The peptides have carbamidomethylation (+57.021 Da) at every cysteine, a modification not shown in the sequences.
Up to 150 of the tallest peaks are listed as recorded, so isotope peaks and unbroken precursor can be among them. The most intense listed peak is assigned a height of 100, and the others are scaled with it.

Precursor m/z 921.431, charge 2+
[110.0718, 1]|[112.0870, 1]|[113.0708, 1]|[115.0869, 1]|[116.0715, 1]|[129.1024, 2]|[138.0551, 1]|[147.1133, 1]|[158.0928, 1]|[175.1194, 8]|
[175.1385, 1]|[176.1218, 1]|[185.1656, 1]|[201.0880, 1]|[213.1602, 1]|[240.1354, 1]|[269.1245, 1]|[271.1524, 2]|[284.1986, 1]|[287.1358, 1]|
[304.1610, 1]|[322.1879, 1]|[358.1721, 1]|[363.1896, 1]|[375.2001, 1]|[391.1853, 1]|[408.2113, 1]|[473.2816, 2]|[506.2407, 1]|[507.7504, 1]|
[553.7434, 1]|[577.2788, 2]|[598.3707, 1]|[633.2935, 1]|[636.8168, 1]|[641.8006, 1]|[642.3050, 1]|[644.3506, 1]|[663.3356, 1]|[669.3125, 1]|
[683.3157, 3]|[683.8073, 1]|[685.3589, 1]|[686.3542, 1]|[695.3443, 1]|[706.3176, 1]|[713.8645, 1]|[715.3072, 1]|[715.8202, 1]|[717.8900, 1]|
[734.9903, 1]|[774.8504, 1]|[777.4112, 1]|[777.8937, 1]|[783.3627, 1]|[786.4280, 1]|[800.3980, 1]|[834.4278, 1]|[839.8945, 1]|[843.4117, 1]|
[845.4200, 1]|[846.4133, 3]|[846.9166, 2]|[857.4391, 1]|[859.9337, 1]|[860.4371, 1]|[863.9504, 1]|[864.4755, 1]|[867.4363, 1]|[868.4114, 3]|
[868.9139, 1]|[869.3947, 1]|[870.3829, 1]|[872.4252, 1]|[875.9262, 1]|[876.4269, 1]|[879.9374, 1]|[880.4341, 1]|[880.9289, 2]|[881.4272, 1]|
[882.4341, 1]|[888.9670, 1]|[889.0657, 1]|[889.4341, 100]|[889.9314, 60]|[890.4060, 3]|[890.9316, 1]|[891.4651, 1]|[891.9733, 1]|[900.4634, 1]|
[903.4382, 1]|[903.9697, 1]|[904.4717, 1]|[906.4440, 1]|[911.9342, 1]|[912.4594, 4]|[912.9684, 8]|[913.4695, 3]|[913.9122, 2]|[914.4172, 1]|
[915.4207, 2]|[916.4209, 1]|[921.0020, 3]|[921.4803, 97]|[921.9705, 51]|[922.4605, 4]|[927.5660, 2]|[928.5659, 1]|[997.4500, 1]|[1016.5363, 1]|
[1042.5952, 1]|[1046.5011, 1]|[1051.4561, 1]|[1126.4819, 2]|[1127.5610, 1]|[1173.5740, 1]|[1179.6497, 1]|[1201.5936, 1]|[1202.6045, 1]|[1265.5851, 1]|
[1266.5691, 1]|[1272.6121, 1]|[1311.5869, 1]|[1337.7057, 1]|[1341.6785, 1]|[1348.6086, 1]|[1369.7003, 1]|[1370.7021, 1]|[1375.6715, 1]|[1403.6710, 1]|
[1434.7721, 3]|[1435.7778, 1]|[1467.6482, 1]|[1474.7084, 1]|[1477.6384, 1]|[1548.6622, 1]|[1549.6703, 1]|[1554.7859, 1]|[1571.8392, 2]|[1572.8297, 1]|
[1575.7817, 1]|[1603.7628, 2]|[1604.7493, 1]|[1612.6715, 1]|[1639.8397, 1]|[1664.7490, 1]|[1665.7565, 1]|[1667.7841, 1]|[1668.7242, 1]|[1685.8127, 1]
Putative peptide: VLAEM[Oxidation]REQYEAMAER
Probability: 0.90
Modified residues: oxidation on M5; Formula: C76H124N22O27S2; Bonds covered: 13 of 14; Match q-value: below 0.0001; Source protein: Keratin, type I cytoskeletal 13 (KRT13, P13646); Location: 273-287; Organism: Homo sapiens
Marked peaks:
* 175.1194 = y1
* 304.1610 = y2
* 375.2001 = y3
* 506.2407 = y4
* 577.2788 = y5
* 706.3176 = y6
* 869.3947 = y7
* 997.4500 = y8
* 1126.4819 = y9
* 641.8006 = y10^2
* 715.3072 = y11^2
* 213.1602 = b2
* 284.1986 = b3
* 845.4200 = b7
* 1265.5851 = b10
* 633.2935 = b10^2
* 1467.6482 = b12
* 158.0928 = y1-NH3
* 287.1358 = y2-NH3
* 358.1721 = y3-NH3
* 683.3157 = y11-CH4SO^2
* 1612.6715 = y13-NH3
* 1201.5936 = b10-CH4SO
* 1403.6710 = b12-CH4SO
* 1474.7084 = b13-CH4SO
* 185.1656 = a2
* 889.4341 = parent-CH4SO^2
* 112.0870 = R-NH3 immonium
* 176.1218 = y1 iso1
* 642.3050 = y10^2 iso1
* 889.9314 = parent-CH4SO^2 iso1
* 1202.6045 = b10-CH4SO iso1

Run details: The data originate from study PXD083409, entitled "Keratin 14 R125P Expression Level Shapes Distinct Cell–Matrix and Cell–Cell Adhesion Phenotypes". The material is from Homo sapiens. The protease used was trypsin. Instrument of acquisition: Q Exactive HF.